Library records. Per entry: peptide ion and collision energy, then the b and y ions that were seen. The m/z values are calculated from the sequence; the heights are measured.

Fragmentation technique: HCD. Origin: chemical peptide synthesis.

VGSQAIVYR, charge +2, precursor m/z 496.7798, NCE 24
157.097|21 b_2, 175.119|9 y_1, 244.129|12 b_3
338.182|26 y_2, 372.188|11 b_4, 375.219|8 y_6++
418.735|26 y_7++, 437.251|55 y_3, 443.225|16 b_5
447.246|4 y_8++, 550.335|74 y_4, 556.309|10 b_6
621.372|100 y_5, 655.377|4 b_7, 749.430|24 y_6
818.441|3 b_8, 836.462|29 y_7, 893.484|71 y_8

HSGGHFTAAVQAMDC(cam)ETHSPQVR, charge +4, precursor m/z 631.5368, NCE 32
175.119|46 y_1, 225.098|19 b_2, 238.604|19 b_5++
312.138|11 b_6++, 362.662|56 b_7++, 398.180|100 b_8++
433.699|93 b_9++, 476.200|55 b_5, 483.233|14 b_10++
499.299|71 y_4, 557.259|41 y_9++, 586.331|56 y_5
680.293|35 y_11++, 715.811|75 y_12++, 723.390|48 y_6
779.840|49 y_13++, 824.437|37 y_7, 829.375|46 y_14++
864.893|17 y_15++, 866.390|21 b_9, 900.412|21 y_16++
965.459|19 b_10

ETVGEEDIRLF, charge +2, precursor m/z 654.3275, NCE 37
166.086|5 y_1, 231.098|16 b_2, 279.170|4 y_2
330.166|1 b_3, 387.187|2 b_4, 435.271|18 y_3
516.230|2 b_5, 548.355|100 y_4, 663.382|21 y_5
792.425|30 y_6, 921.468|15 y_7, 978.489|89 y_8
1029.485|1 b_9, 1077.557|22 y_9, 1178.605|1 y_10

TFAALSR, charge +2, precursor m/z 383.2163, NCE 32
175.119|12 y_1, 249.123|15 b_2, 262.151|5 y_2
320.160|3 b_3, 375.235|9 y_3, 446.272|27 y_4
517.309|100 y_5, 664.378|7 y_6

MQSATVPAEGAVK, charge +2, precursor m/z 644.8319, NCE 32
147.113|3 y_1, 246.181|2 y_2, 260.106|37 b_2
317.218|1 y_3, 336.190|1 y_7++, 347.138|10 b_3
374.240|13 y_4, 418.175|1 b_4, 503.282|5 y_5
519.223|1 b_5, 574.320|2 y_6, 618.292|1 b_6
671.372|100 y_7, 770.441|16 y_8, 871.488|24 y_9
942.525|17 y_10, 1029.557|64 y_11, 1157.616|2 y_12

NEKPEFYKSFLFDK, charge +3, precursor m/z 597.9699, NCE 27
147.113|21 y_1, 244.093|20 b_2, 262.140|17 y_2
372.188|4 b_3, 373.179|3 b_6++, 378.700|1 y_6++
409.208|11 y_3, 442.747|9 y_7++, 454.711|1 b_7++
518.759|2 b_8++, 522.292|9 y_4, 524.279|6 y_8++
562.275|5 b_9++, 597.813|29 y_9++, 635.809|2 b_10++
662.335|4 y_10++, 669.361|13 y_5, 692.351|3 b_11++
710.861|100 y_11++, 745.352|15 b_6, 756.393|51 y_6
765.885|7 b_12++, 774.909|48 y_12++, 823.398|14 b_13++
839.430|13 y_13++, 884.488|15 y_7, 908.415|15 b_7
1036.510|2 b_8, 1047.551|5 y_8, 1194.619|3 y_9
1323.662|1 y_10, 1420.715|1 y_11

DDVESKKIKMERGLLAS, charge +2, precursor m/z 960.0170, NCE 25
330.130|15 b_3, 459.172|9 b_4, 546.204|10 b_5
616.378|13 y_6, 730.382|6 b_12++, 730.935|41 y_13++
795.456|19 y_14++, 802.394|19 b_7, 815.435|23 b_14++
844.990|100 y_15++, 871.977|66 b_15++, 876.461|27 y_8
902.503|62 y_16++, 907.496|92 b_16++, 915.478|31 b_8
1004.556|39 y_9, 1117.640|33 y_10, 1245.735|27 y_11

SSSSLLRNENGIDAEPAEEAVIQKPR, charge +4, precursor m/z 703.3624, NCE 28
175.071|15 b_2, 175.119|1 y_1, 262.103|1 b_3
272.172|9 y_2, 321.208|2 y_5++, 349.135|2 b_4
370.742|2 y_6++, 400.267|6 y_3, 406.261|3 y_7++
413.235|10 y_11+++, 462.219|3 b_5, 470.782|2 y_8++
487.749|3 b_9++, 528.325|8 y_4, 535.304|3 y_9++
544.770|3 b_10++, 555.965|1 y_15+++, 570.822|3 y_10++
573.281|9 b_11++, 575.304|1 b_6, 619.349|100 y_11++
629.823|2 b_12++, 641.409|12 y_5, 683.870|12 y_12++
687.336|4 b_13++, 719.388|19 y_13++, 722.855|1 b_14++
731.405|4 b_7, 740.478|6 y_6, 746.049|9 y_20+++
776.902|73 y_14++, 783.743|20 y_21+++, 787.376|2 b_15++
811.515|7 y_7, 821.438|8 y_22+++, 833.444|6 y_15++
845.448|4 b_8, 850.449|12 y_23+++, 861.955|9 y_16++
879.459|18 y_24+++, 908.470|2 y_25+++, 918.976|4 y_17++
940.557|5 y_8, 974.490|4 b_9, 1069.600|4 y_9
1088.533|2 b_10, 1140.637|2 y_10, 1145.555|10 b_11
1237.690|12 y_11, 1258.639|2 b_12, 1366.733|1 y_12

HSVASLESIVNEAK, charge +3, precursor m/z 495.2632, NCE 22
147.113|3 y_1, 218.150|6 y_2, 225.098|1 b_2
241.622|1 b_5++, 280.656|3 y_5++, 298.164|6 b_6++
324.167|1 b_3, 337.198|8 y_6++, 347.193|3 y_3
362.685|14 b_7++, 380.714|13 y_7++, 395.204|6 b_4
406.201|13 b_8++, 445.235|4 y_8++, 461.235|29 y_4
462.743|3 b_9++, 482.236|30 b_5, 501.777|1 y_9++
512.277|3 b_10++, 560.304|100 y_5, 569.299|1 b_11++
595.320|37 b_6, 633.820|2 b_12++, 673.388|21 y_6
724.362|27 b_7, 760.420|61 y_7, 811.394|23 b_8
889.463|14 y_8, 924.479|4 b_9, 1023.547|1 b_10

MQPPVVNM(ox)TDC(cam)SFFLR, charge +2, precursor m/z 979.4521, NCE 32
175.119|5 y_1, 260.106|15 b_2, 288.203|1 y_2
357.159|1 b_3, 435.271|2 y_3, 582.340|2 y_4
652.349|2 b_6, 653.781|1 y_10++, 669.372|1 y_5
801.376|7 y_13++, 829.403|11 y_6, 849.903|100 y_14++
944.429|4 y_7, 1045.477|5 y_8, 1129.502|1 b_10
1192.513|2 y_9, 1289.532|1 b_11, 1306.555|7 y_10
1405.624|5 y_11, 1504.692|1 y_12, 1601.745|4 y_13
1698.798|5 y_14

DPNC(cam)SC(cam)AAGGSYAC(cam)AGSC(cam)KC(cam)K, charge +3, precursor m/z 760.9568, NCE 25
147.113|4 y_1, 213.087|9 b_2, 307.143|7 y_2
327.130|10 b_3, 370.165|4 y_6++, 405.683|4 y_7++
435.238|3 y_3, 485.699|9 y_8++, 487.161|17 b_4
521.217|11 y_9++, 574.193|6 b_5, 595.269|3 y_4
602.749|6 y_10++, 646.265|4 y_11++, 674.776|8 y_12++
682.301|2 y_5, 703.286|50 y_13++, 734.223|5 b_6
738.805|47 y_14++, 739.323|32 y_6, 774.324|41 y_15++
805.260|9 b_7, 810.360|13 y_7, 854.339|50 y_16++
876.297|9 b_8, 897.855|100 y_17++, 970.390|22 y_8
977.870|68 y_18++, 1034.892|34 y_19++, 1041.427|14 y_9
1077.372|7 b_11, 1204.491|5 y_10, 1240.436|2 b_12
1311.473|2 b_13, 1348.544|2 y_12, 1405.566|5 y_13
1476.603|2 y_14

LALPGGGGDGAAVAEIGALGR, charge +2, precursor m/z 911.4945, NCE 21
175.119|1 y_1, 185.128|2 b_2, 232.140|1 y_2
298.213|2 b_3, 345.224|1 y_3, 395.265|1 b_4
416.262|1 y_4, 452.287|1 b_5, 473.283|2 y_5
509.308|1 b_6, 566.330|1 b_7, 586.367|1 y_6
623.351|1 b_8, 685.855|1 y_16++, 714.365|1 y_17++
715.410|1 y_7, 738.378|1 b_9, 762.892|100 y_18++
786.447|3 y_8, 795.400|1 b_10, 819.434|18 y_19++
854.952|1 y_20++, 866.437|1 b_11, 885.515|2 y_9
937.474|1 b_12, 956.552|2 y_10, 1027.589|1 y_11
1036.542|2 b_13, 1084.611|2 y_12, 1107.579|1 b_14
1199.638|1 y_13, 1236.622|1 b_15, 1256.659|1 y_14
1313.681|1 y_15, 1349.706|1 b_16, 1370.702|1 y_16
1406.727|1 b_17, 1427.724|1 y_17, 1477.765|1 b_18
1524.776|5 y_18, 1590.849|1 b_19, 1647.870|1 b_20

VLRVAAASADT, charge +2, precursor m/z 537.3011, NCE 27
120.066|63 y_1, 213.160|6 b_2, 235.092|100 y_2
270.187|1 b_5++, 305.705|2 b_6++, 306.130|6 y_3
341.224|7 b_7++, 369.261|9 b_3, 384.740|26 b_8++
393.162|8 y_4, 420.259|7 b_9++, 464.199|3 y_5
468.329|4 b_4, 477.772|20 b_10++, 535.236|2 y_6
539.366|18 b_5, 606.273|1 y_7, 610.404|23 b_6
681.441|49 b_7, 705.341|1 y_8, 768.473|32 b_8
839.510|56 b_9, 861.442|2 y_9, 954.537|31 b_10
974.527|1 y_10